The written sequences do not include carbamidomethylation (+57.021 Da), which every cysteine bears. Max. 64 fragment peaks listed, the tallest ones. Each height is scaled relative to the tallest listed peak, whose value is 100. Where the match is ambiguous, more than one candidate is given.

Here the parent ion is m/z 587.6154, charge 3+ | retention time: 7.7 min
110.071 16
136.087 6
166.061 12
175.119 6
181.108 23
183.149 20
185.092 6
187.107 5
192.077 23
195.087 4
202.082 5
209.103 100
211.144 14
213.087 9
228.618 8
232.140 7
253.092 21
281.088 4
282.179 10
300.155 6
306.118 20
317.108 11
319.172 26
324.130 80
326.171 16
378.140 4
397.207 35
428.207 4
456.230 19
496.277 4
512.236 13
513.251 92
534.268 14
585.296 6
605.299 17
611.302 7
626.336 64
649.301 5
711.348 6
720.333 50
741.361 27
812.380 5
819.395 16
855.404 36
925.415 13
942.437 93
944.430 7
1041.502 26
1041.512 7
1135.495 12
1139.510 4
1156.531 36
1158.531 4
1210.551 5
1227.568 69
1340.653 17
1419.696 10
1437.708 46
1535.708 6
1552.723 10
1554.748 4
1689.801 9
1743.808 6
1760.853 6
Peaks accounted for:
175.119	y1 +R
232.140	y2 +G
319.172	y3 +S
456.230	y4 +H
228.618	y4++
513.251	y5 +G
626.336	y6 +L
741.361	y7 +D
855.404	y8 +N
428.207	y8++
942.437	y9 +S
1041.512	y10 +V
1156.531	y11 +D
1227.568	y12 +A
1340.653	y13 +L
1437.708	y14 +P
1552.723	y15 +D
1689.801	y16 +H
209.103	b2 +AH
324.130	b3 +D
534.268	b5 +PL
605.299	b6 +A
720.333	b7 +D
819.395	b8 +V
1135.495	b11 +SND
925.415	y9-NH3
1139.510	y11-NH3
1210.551	y12-NH3
1419.696	y14-H2O
1535.708	y15-NH3
306.118	b3-H2O
181.108	a2
183.149	int. PL-CO
185.092	int. DP-CO
187.107	int. VS
195.087	int. GH
202.082	int. SN
211.144	int. PL
213.087	int. DP
253.092	int. HD
282.179	int. PLA
300.155	int. LAD
317.108	int. SND
326.171	int. DPL
397.207	int. DPLA
496.277	int. PLADV
110.071	imm. H
Peptide call: AHDPLADVSNDLGHSGR 0.99
Modified residues: none | Formula: C72H113N25O27 | Calculated monoisotopic mass: 1759.8238 Da | Precursor error: +0.3 ppm | Matched intensity: 89% | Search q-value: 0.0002

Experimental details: For digestion, trypsin was used. The mass spectrometer used for acquisition was Orbitrap Fusion Lumos.